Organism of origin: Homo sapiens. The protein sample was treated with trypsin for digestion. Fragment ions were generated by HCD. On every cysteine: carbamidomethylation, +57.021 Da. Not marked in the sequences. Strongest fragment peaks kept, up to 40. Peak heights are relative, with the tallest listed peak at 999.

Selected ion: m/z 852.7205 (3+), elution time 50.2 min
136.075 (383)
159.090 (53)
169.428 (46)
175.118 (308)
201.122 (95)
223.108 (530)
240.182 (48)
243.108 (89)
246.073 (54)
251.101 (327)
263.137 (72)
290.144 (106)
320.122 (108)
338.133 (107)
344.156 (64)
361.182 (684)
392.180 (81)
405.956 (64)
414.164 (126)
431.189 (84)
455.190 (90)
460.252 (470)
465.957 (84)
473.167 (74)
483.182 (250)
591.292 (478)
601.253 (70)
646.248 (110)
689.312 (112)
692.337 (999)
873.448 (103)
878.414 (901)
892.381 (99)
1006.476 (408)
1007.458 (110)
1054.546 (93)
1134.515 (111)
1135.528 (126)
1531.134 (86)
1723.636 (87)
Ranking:
1. SYSYYVEVSTNQQQWTMVADR isolated at M+1 (prob. 60%)
2. SYSYYVEVSTNQQ(deam)QWTMVADR (prob. 20%)
Precursor neutral mass: 2555.140 Da (M+1 peak)
Annotated peaks for the leading candidate: 136.075 Y immonium; 159.090 W immonium; 175.118 y1; 223.108 a2; 243.108 int NQ; 251.101 b2; 263.137 int YV; 290.144 y2; 320.122 b3-H2O; 338.133 b3; 344.156 y3-NH3; 361.182 y3; 392.180 int YVE; 414.164 int YSY; 431.189 int STNQ; 460.252 y4; 483.182 b4-H2O; 591.292 y5; 646.248 b5-H2O; 692.337 y6; 878.414 y7; 892.381 b7; 1006.476 y8